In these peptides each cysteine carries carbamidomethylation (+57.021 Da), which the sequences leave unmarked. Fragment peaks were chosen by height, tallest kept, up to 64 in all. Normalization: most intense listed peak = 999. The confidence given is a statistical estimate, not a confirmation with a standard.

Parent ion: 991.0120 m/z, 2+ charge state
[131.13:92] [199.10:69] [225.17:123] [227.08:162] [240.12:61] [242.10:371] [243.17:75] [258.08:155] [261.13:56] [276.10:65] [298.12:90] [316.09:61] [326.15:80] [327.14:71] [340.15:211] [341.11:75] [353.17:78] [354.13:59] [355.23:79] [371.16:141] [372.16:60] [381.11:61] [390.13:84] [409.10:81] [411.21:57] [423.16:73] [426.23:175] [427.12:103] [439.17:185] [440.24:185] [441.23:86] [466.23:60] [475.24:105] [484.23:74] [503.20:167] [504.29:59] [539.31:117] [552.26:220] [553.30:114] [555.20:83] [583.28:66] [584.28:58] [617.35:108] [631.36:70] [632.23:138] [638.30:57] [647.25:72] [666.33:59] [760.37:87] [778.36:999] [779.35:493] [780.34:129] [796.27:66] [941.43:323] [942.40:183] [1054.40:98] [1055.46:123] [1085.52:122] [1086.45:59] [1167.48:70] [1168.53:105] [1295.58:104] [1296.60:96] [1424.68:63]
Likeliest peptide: LQESVEGALLYPELYEK
P(correct): 99%
Modified residues: none
Molecular formula: C91H141N19O30
Theoretical neutral mass: 1980.0092 Da
Backbone bonds with an ion: 11 of 16
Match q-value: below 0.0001
Protein: Vesicle-fusing ATPase (Tery_2337, Q112L7)
Species: Trichodesmium erythraeum
Order not shown by the fragments: L1-Q2, S4-V5, G7-A8, P12-E13, E16-K17
Interpreted peaks:
| m/z | ion |
|---|---|
| 225.17 | b2-NH3 |
| 242.10 | b2 |
| 258.08 | y2-H2O |
| 276.10 | y2 |
| 353.17 | b3-H2O |
| 371.16 | b3 |
| 439.17 | y3 |
| 539.31 | b5-H2O |
| 552.26 | y4 |
| 760.37 | y6-H2O |
| 778.36 | y6 |
| 779.35 | y6 iso1 |
| 796.27 | b8-H2O |
| 941.43 | y7 |
| 942.40 | y7 iso1 |
| 1054.40 | y8 |
| 1167.48 | y9 |
| 1295.58 | y11 |
| 1296.60 | y11 iso1 |
| 1424.68 | y12 |

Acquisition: Species: Trichodesmium erythraeum IMS101. Recorded for this sample: strain: IMS101. Enzymatic digestion was performed using trypsin. MS/MS acquired on Orbitrap Fusion. Fragment m/z values are accurate only to about 0.5.